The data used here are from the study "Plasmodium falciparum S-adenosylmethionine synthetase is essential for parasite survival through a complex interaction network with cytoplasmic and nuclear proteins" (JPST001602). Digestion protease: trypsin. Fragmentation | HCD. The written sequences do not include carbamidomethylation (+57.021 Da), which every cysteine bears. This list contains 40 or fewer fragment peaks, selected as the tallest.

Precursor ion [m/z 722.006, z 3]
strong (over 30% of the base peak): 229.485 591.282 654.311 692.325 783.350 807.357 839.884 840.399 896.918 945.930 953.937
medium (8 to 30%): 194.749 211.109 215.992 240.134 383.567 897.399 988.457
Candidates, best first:
  GSINNLEEDEKKDTSNNEK (confidence 0.90)
PTMs: none
Formula: C86H142N26O39
Share of listed intensity explained: 61%
Bond coverage: 8 of 18
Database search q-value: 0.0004
Stretches of unproven order: G1-I3, D9-K12, S15-K19
Identified fragments:
240.134,b3-H2O
591.282,y5
654.311,y11++
692.325,y6
783.350,y13++
807.357,y7
839.884,y14++
896.918,y15++
953.937,y16++